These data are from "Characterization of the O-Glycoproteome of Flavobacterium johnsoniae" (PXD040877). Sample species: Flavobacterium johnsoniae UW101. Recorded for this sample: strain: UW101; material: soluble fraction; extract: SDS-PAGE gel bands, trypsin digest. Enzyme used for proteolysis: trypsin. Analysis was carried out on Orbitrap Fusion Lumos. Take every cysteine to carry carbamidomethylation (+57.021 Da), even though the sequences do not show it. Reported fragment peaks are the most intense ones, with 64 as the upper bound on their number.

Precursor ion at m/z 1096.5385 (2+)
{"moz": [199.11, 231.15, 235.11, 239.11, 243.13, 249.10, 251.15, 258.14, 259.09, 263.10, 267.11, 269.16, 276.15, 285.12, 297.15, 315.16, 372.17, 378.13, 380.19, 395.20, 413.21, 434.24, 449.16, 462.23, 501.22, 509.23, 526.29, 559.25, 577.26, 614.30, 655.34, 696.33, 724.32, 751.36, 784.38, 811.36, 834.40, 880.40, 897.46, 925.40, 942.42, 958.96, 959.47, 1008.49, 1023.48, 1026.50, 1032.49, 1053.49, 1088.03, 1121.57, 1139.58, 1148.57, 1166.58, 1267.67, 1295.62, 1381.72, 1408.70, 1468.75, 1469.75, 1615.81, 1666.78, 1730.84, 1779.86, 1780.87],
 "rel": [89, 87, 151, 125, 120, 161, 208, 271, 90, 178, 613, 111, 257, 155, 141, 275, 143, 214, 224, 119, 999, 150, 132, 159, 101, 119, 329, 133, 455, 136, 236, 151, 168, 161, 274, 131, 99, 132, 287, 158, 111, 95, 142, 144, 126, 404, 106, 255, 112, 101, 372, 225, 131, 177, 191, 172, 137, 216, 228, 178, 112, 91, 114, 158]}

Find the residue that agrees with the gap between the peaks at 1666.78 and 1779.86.
The residue matching the gap of 113.08 is leucine or isoleucine (L/I), residue mass 113.08.

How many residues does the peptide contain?
The peptide is 18 residues long.

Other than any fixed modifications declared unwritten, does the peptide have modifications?
Negative.

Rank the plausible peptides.
KADFDFSNKIEIEELHEK
P(correct): 99%

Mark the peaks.
235.11 is int(FS), 239.11 is int(HE-28), 243.13 is int(IE), 249.10 is int(HE-18), 251.15 is int(LH), 258.14 is y_2-18, 259.09 is int(EE), 263.10 is int(DF), 267.11 is int(HE), 276.15 is y_2, 297.15 is b_3-18, 315.16 is b_3, 372.17 is int(EIE), 378.13 is int(DFD), 380.19 is int(ELH), 395.20 is y_3-18, 413.21 is y_3, 434.24 is a_4, 449.16 is int(ADFD), 462.23 is b_4, 501.22 is int(EIEE), 509.23 is int(EELH), 526.29 is y_4, 559.25 is b_5-18, 577.26 is b_5, 655.34 is y_5, 696.33 is a_6, 724.32 is b_6, 784.38 is y_6, 811.36 is b_7, 897.46 is y_7, 925.40 is b_8, 958.96 is b_16^2, 959.47 is b_16^2 13C, 1008.49 is y_8-18, 1023.48 is b_17^2, 1026.50 is y_8, 1032.49 is y_17^2, 1053.49 is b_9, 1088.03 is p-17^2, 1121.57 is y_9-18, 1139.58 is y_9, 1148.57 is b_10-18, 1166.58 is b_10, 1267.67 is y_10, 1295.62 is b_11, 1381.72 is y_11, 1408.70 is b_12, 1468.75 is y_12, 1469.75 is y_12 13C, 1615.81 is y_13, 1666.78 is b_14, 1730.84 is y_14, 1779.86 is b_15, 1780.87 is b_15 13C

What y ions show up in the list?
y2, y3, y4, y5, y6, y7, y8, y9, y10, y11, y12, y13, y14 and y17.

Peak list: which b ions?
b3, b4, b5, b6, b7, b8, b9, b10, b11, b12, b14, b15, b16 and b17.

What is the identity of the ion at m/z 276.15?
m/z 276.15, ion y_2, the last 2 residues (EK), charge 1+.

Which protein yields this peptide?
Arginine--tRNA ligase (argS, A5FND6), residues 490 to 507.